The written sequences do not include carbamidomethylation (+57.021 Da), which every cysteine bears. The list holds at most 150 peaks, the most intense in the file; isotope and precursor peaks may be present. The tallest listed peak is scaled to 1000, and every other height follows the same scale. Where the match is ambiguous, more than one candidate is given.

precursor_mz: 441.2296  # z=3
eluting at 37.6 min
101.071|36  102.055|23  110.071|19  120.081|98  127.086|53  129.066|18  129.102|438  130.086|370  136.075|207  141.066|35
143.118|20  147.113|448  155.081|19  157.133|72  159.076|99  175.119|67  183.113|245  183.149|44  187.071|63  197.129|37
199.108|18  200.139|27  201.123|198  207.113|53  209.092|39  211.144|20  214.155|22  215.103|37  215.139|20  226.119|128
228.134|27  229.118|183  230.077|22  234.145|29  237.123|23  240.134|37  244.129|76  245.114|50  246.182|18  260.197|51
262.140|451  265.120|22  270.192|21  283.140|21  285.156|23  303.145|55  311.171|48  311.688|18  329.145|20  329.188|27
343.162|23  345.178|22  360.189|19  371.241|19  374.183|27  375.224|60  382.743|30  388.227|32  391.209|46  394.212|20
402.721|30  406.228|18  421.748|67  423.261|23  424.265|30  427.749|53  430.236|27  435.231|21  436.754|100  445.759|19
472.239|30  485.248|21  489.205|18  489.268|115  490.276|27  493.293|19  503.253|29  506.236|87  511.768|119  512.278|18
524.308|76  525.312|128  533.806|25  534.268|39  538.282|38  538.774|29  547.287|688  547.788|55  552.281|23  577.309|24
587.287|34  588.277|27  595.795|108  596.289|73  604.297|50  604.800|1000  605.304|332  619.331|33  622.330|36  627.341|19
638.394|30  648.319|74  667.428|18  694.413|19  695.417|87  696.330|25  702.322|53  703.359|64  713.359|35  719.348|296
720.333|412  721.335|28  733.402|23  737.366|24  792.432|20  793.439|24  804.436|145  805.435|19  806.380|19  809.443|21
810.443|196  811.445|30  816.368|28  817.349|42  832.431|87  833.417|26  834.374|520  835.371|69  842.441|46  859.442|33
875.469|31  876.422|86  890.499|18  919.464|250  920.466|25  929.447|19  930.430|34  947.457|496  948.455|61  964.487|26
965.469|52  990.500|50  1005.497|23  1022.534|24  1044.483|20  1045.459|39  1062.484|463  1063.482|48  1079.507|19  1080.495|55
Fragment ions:
* 147.113 = y1
* 262.140 = y2
* 375.224 = y3
* 489.268 = y4
* 604.297 = y5
* 703.359 = y6
* 430.236 = y7(2+)
* 1022.534 = y8
* 511.768 = y8(2+)
* 547.287 = y9(2+)
* 604.800 = y10(2+)
* 229.118 = b2
* 833.417 = b7
* 947.457 = b8
* 129.102 = y1-H2O
* 130.086 = y1-NH3
* 244.129 = y2-H2O
* 245.114 = y2-NH3
* 472.239 = y4-NH3
* 842.441 = y7-NH3
* 1005.497 = y8-NH3
* 503.253 = y8-NH3(2+)
* 538.282 = y9-H2O(2+)
* 538.774 = y9-NH3(2+)
* 595.795 = y10-H2O(2+)
* 596.289 = y10-NH3(2+)
* 929.447 = b8-H2O
* 930.430 = b8-NH3
* 201.123 = a2
* 919.464 = a8
* 435.231 = parent-H2O(3+)
* 159.076 = int. DA-CO
* 187.071 = int. DA
* 200.139 = int. NL-CO
* 215.103 = int. VD
* 228.134 = int. NL
* 230.077 = int. DN
* 329.145 = int. VDN
* 343.162 = int. DNL
* 391.209 = int. AYR
* 485.248 = int. RVDN
* 490.276 = int. AYRV
* 506.236 = int. DAYR
* 534.268 = int. YRVD
* 136.075 = Y immonium
* 547.788 = y9(2+) iso1
* 605.304 = y10(2+) iso1
* 920.466 = a8 iso1
* 948.455 = b8 iso1
First choice: LDAYRVDNLDK
Conf.: 99%
Monoisotopic mass: 1320.6674 Da; Precursor error: -0.3 ppm; Bonds covered: 10 of 10; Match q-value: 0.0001; Organism: Pisum sativum

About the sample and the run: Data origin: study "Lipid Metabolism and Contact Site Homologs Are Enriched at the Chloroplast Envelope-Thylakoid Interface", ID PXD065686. Organism: Lathyrus oleraceus. Conditions of this sample: material: chloroplast membrane fraction; extract: sucrose gradient membrane fraction, in-gel tryptic digest. The protein sample was treated with trypsin for digestion. Data acquired on Orbitrap Eclipse.